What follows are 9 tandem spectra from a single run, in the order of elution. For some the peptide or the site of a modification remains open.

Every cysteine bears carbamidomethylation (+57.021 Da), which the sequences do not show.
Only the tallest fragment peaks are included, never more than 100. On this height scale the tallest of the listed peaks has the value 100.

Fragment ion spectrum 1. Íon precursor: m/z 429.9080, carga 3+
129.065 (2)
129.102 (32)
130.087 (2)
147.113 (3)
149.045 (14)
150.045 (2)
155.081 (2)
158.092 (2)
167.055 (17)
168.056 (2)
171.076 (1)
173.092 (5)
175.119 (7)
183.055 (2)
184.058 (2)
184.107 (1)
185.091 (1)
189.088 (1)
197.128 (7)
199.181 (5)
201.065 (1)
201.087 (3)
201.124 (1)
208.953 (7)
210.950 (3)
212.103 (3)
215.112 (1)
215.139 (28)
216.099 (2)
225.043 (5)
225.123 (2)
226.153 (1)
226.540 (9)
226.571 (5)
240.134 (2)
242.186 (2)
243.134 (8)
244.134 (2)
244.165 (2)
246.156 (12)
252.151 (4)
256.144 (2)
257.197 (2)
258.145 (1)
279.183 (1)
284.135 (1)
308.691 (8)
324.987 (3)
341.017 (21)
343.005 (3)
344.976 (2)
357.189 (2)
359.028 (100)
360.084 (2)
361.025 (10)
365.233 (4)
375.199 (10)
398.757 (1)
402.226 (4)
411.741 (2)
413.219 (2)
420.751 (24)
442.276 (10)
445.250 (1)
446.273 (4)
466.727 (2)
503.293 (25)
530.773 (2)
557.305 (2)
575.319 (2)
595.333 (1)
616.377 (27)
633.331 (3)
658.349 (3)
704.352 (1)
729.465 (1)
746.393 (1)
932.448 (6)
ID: VKKPMEEGTIR
Assignment confidence: probable
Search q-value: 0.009; Species: Fervidobacterium pennivorans; Observed mass: 1286.702 Da; Order not fixed by the main ion series: V1-K2, P4-M5, G8-I10
Peaks accounted for: 158.09 = y1-NH3 | 175.12 = y1 | 413.22 = b7-NH3^2 | 446.27 = y4 | 466.73 = y8^2 | 530.77 = y9^2 | 557.31 = b10^2 | 575.32 = y5 | 704.35 = y6 | 932.45 = y8

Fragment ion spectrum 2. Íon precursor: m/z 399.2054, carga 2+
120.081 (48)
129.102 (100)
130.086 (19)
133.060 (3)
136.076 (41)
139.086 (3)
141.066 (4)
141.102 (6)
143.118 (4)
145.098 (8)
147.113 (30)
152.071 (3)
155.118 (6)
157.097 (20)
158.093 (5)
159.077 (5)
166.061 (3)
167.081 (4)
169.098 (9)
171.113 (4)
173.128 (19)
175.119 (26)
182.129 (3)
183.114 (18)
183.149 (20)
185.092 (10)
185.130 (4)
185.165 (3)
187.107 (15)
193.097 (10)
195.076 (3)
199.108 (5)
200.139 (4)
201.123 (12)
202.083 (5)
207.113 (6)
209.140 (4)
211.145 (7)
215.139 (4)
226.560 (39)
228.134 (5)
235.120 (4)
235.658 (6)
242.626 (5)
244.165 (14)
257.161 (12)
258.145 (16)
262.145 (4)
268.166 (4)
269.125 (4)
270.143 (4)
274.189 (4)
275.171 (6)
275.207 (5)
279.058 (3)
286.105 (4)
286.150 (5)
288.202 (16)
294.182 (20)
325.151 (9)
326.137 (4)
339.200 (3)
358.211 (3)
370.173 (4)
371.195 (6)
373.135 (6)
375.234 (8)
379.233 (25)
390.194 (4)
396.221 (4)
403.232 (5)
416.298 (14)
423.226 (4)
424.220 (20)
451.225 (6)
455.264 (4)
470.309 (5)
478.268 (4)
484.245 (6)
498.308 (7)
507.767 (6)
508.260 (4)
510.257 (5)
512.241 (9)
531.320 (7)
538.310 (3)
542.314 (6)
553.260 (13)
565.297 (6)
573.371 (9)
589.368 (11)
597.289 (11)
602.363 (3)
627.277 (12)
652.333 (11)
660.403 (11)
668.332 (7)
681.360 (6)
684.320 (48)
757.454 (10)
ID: ISSSEFK
Assignment confidence: secure
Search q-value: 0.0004; Species: Fervidobacterium pennivorans; Observed mass: 796.396 Da; Order not fixed by the main ion series: none
Peaks accounted for: 120.08 = imm F | 129.10 = y1-H2O | 130.09 = y1-NH3 | 147.11 = y1 | 173.13 = a2 | 183.11 = b2-H2O | 201.12 = b2 | 270.14 = b3-H2O | 294.18 = y2 | 423.23 = y3 | 510.26 = y4 | 597.29 = y5 | 684.32 = y6

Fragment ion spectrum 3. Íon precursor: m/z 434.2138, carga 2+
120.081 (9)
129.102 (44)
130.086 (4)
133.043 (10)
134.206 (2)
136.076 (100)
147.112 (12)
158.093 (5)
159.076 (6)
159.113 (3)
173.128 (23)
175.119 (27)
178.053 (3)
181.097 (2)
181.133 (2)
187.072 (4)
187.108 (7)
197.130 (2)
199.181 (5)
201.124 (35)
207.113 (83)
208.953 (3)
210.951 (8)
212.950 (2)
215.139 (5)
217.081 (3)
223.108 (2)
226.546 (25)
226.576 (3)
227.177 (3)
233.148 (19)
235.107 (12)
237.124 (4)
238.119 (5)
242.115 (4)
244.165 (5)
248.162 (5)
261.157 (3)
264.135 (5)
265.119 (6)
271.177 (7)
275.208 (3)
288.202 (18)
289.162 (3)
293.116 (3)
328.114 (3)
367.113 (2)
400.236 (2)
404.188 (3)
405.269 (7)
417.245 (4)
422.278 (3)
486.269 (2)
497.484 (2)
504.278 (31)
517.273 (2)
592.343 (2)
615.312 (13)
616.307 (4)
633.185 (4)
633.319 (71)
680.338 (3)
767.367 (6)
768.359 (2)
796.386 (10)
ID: AYESELR
Assignment confidence: secure
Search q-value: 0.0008; Species: Fervidobacterium pennivorans; Observed mass: 866.413 Da; Order not fixed by the main ion series: none
Peaks accounted for: 136.08 = imm Y | 158.09 = y1-NH3 | 175.12 = y1 | 207.11 = a2 | 217.08 = int. ES | 235.11 = b2 | 265.12 = int. YE-CO | 271.18 = y2-NH3 | 288.20 = y2 | 293.12 = int. YE | 417.25 = y3 | 486.27 = y4-H2O | 504.28 = y4 | 615.31 = y5-H2O | 633.32 = y5 | 796.39 = y6

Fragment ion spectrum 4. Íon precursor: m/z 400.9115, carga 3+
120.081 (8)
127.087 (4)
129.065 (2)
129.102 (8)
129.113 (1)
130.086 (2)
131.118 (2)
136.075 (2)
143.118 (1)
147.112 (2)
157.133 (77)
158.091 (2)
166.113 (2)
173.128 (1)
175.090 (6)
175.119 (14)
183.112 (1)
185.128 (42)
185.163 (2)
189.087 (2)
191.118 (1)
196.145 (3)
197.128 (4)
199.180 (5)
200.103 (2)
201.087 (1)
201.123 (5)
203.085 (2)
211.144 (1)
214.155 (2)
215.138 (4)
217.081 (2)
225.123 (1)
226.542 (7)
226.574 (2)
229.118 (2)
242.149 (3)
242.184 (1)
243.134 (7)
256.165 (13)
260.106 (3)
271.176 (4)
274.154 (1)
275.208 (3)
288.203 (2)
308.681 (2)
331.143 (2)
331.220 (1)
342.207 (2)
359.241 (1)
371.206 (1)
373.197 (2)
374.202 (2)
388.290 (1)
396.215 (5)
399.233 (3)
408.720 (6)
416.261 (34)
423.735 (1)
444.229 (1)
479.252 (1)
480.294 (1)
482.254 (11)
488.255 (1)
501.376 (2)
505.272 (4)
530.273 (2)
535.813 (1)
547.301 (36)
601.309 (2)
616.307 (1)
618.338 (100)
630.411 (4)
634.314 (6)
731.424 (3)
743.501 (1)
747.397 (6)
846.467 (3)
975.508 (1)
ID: IQSEIELLKK
Assignment confidence: probable
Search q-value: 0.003; Species: Fervidobacterium pennivorans; Observed mass: 1199.713 Da; Order not fixed by the main ion series: I1-Q2, S3-E4
Peaks accounted for: 129.10 = y1-H2O | 130.09 = y1-NH3 | 147.11 = y1 | 214.16 = a2 | 225.12 = b2-NH3 | 242.15 = b2 | 275.21 = y2 | 388.29 = y3 | 480.29 = y8^2 | 501.38 = y4 | 535.81 = y9-NH3^2 | 630.41 = y5 | 743.50 = y6
Another precursor seems to contribute: ALAMGALR (2+), giving 175.12 = y1 | 185.13 = b2 | 256.17 = b3 | 288.20 = y2 | 359.24 = y3 | 416.26 = y4 | 444.23 = b5 | 547.30 = y5 | 618.34 = y6 | 731.42 = y7

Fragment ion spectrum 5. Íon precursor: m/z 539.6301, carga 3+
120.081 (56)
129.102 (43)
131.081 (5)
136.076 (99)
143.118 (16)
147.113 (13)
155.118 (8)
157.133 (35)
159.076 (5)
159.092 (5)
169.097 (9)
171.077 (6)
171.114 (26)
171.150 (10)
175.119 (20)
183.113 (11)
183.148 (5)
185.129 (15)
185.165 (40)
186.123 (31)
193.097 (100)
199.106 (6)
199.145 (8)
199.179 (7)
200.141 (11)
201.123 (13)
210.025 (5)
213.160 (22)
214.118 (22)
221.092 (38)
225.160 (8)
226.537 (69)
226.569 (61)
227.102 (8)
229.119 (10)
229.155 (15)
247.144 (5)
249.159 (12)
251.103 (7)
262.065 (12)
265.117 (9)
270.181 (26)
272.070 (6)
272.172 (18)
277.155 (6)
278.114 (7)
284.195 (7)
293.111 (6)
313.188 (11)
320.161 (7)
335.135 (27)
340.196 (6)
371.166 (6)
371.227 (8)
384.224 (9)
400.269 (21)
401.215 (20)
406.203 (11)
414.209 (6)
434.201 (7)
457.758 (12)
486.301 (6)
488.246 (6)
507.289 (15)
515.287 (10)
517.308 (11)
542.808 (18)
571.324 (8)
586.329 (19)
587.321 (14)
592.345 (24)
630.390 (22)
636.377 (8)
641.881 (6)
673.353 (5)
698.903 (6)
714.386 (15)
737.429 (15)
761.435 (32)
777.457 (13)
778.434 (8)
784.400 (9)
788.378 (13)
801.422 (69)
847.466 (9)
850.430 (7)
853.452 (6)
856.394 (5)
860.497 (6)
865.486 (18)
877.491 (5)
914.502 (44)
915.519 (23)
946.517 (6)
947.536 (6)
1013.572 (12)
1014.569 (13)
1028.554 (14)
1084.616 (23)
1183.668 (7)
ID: GYNVVAVISQADKPR
Assignment confidence: secure
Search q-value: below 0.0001; Species: Fervidobacterium pennivorans; Observed mass: 1615.868 Da; Order not fixed by the main ion series: G1-Y2
Peaks accounted for: 136.08 = imm Y | 175.12 = y1 | 193.10 = a2 | 221.09 = b2 | 270.18 = int. VVA | 272.17 = y2 | 284.20 = int. AVI | 313.19 = int. NVV | 335.14 = b3 | 371.23 = int. AVIS | 384.22 = int. NVVA | 400.27 = y3 | 401.22 = y7^2 | 434.20 = b4 | 457.76 = y8^2 | 507.29 = y9^2 | 515.29 = y4 | 542.81 = y10^2 | 586.33 = y5 | 592.35 = y11^2 | 641.88 = y12^2 | 673.35 = b13^2 | 698.90 = y13^2 | 714.39 = y6 | 784.40 = y7-NH3 | 801.42 = y7 | 914.50 = y8 | 1013.57 = y9 | 1014.57 = y9 13C | 1084.62 = y10 | 1183.67 = y11

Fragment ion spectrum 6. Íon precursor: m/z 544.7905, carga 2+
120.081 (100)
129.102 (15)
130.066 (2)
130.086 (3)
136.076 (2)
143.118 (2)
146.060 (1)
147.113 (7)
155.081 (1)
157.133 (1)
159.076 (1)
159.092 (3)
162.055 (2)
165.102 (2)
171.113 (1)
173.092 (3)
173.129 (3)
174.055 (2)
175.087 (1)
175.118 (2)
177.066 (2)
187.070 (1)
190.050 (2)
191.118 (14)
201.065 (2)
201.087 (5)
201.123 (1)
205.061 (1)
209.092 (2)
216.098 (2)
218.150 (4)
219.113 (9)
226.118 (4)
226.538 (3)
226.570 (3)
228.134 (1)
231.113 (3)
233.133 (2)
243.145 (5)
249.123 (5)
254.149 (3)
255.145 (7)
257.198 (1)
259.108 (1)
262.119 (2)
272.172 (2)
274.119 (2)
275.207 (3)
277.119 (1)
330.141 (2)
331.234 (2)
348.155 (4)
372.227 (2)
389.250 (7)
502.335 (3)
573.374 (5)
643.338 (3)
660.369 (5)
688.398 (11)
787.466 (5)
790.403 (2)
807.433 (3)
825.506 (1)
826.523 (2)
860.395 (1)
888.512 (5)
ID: (pyro)-QGIFNSQIAK
Assignment confidence: secure
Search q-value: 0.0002; Species: Fervidobacterium pennivorans; Observed mass: 1087.566 Da; Order not fixed by the main ion series: Q1-I3, N5-Q7
Peaks accounted for: 120.08 = imm F | 129.10 = y1-H2O | 130.09 = y1-NH3 | 143.12 = int. GI-CO | 147.11 = y1 | 171.11 = int. GI | 201.12 = y2-NH3 | 216.10 = int. SQ | 218.15 = y2 | 254.15 = a3 | 262.12 = int. FN | 330.14 = int. NSQ | 331.23 = y3 | 643.34 = y6-NH3 | 660.37 = y6 | 790.40 = y7-NH3 | 807.43 = y7

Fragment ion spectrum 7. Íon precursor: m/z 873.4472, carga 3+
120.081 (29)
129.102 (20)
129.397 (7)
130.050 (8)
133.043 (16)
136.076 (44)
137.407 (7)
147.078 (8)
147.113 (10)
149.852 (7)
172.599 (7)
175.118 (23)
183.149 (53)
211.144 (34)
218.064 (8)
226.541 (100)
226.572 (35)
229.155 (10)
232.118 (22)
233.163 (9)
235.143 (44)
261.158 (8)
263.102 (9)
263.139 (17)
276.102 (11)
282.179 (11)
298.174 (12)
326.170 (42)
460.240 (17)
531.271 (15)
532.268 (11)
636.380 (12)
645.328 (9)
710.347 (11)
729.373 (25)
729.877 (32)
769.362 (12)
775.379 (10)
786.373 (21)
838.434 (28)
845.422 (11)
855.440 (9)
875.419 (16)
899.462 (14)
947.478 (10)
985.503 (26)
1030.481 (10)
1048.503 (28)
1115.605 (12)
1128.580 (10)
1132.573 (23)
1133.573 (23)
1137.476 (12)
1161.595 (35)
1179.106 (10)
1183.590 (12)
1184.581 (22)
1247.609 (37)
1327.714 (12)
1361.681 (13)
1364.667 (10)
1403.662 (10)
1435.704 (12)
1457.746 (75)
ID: YVGSGKLDGNGIPLDFFSDVYARK
Assignment confidence: probable
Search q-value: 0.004; Species: Fervidobacterium pennivorans; Observed mass: 2617.320 Da; Order not fixed by the main ion series: Y1-V2, G3-G11, P13-L14, S18-D19, V20-R23
Peaks accounted for: 120.08 = imm F | 129.10 = y1-H2O | 136.08 = imm Y | 147.11 = y1 | 235.14 = a2 | 263.14 = b2 | 326.17 = int. PLD | 636.38 = y5 | 729.37 = y12^2 | 729.88 = y12^2 13C | 838.43 = y7 | 985.50 = y8 | 1030.48 = b11-H2O | 1048.50 = b11 | 1132.57 = y9 | 1133.57 = y9 13C | 1161.60 = b12 | 1247.61 = y10 | 1457.75 = y12

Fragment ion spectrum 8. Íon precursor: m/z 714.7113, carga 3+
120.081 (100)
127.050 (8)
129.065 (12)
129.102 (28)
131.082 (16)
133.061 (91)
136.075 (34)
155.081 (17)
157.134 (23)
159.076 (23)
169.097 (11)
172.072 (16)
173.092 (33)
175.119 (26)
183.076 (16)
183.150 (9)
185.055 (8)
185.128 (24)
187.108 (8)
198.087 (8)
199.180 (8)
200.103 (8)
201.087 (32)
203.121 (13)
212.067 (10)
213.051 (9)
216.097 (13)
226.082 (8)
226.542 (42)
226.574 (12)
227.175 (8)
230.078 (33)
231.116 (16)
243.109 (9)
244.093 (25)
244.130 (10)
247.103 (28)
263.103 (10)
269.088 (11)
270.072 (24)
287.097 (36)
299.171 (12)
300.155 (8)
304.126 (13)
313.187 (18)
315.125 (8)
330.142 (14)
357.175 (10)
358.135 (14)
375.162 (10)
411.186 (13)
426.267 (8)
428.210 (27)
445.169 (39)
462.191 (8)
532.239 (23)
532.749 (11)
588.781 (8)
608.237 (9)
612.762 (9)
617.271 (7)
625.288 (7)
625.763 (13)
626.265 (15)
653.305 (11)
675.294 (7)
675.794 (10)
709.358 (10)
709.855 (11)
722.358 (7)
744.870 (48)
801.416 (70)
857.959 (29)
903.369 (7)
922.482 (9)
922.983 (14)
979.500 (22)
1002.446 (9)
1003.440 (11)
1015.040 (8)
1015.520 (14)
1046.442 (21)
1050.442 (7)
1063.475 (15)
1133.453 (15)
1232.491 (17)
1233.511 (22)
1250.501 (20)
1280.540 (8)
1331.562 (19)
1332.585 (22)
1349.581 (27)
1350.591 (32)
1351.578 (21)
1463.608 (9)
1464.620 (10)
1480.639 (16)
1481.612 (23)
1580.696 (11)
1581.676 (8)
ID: LANEILAQLLPEDEFRDR
Assignment confidence: uncertain
Other possibilities: LANEIIAQLLPEDEFRDR, uncertain
Leucine and isoleucine cannot be told apart here.
Observed mass: 2141.112 Da
Peaks accounted for (best match): 120.08 = imm F | 157.13 = a2 | 175.12 = y1 | 185.13 = b2 | 299.17 = b3 | 313.19 = int. LAQ | 357.18 = int. NEI | 411.19 = b4-NH3 | 426.27 = int. ILAQ | 428.21 = b4 | 532.24 = y8^2 | 588.78 = y9^2 | 709.36 = y11^2 | 709.86 = y11^2 13C | 722.36 = y5 | 744.87 = y12^2 | 801.42 = y13^2 | 857.96 = y14^2 | 922.48 = y15^2 | 922.98 = y15^2 13C | 979.50 = y16^2 | 1046.44 = y8-NH3 | 1063.48 = y8

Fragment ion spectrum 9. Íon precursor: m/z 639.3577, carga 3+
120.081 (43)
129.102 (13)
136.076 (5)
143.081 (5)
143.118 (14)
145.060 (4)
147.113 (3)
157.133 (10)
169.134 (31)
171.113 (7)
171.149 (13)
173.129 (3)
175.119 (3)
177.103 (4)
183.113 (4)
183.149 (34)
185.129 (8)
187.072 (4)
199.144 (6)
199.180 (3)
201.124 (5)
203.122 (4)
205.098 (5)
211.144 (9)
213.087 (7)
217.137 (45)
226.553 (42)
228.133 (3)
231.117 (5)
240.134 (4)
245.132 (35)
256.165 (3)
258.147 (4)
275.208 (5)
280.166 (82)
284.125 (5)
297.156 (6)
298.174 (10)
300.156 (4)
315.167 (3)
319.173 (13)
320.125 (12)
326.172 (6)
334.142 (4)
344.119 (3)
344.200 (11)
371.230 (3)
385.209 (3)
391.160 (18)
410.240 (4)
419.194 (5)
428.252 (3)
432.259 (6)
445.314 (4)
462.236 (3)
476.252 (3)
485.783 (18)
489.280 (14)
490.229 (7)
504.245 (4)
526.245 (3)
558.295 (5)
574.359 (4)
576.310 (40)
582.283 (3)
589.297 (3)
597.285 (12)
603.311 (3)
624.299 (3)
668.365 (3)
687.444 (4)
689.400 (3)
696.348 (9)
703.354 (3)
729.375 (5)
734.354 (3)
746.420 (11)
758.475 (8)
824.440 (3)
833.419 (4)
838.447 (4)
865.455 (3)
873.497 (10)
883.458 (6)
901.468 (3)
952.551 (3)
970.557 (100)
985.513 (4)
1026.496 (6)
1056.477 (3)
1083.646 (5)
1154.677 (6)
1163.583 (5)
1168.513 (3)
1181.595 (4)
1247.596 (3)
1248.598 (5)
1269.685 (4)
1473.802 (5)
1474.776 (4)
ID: IMVVGFDAIPDALEAVKK
Assignment confidence: secure
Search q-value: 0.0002; Species: Fervidobacterium pennivorans; Observed mass: 1915.051 Da; Order not fixed by the main ion series: I1-M2, G5-F6, A15-V16
Peaks accounted for: 120.08 = imm F | 129.10 = y1-H2O | 147.11 = y1 | 217.14 = a2 | 245.13 = b2 | 256.17 = int. VVG | 275.21 = y2 | 284.13 = int. PDA | 300.16 = int. DAI | 320.13 = int. GFD | 326.17 = int. IPD | 334.14 = int. FDA | 344.20 = b3 | 371.23 = y7-NH3^2 | 385.21 = int. ALEA | 391.16 = int. GFDA | 419.19 = int. VGFD | 428.25 = y8-H2O^2 | 445.31 = y4 | 485.78 = y9^2 | 574.36 = y5 | 597.29 = int. PDALEA | 687.44 = y6 | 758.48 = y7 | 833.42 = b8 | 873.50 = y8 | 952.55 = y9-H2O | 970.56 = y9 | 1083.65 = y10 | 1154.68 = y11 | 1269.69 = y12 | 1473.80 = y14

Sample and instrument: Organism(s): Fervidobacterium pennivorans DSM 9078. Sample conditions: strain: DSM 9078; genome: CP003260. Proteins were digested with trypsin. Spectra from Orbitrap Exploris 480.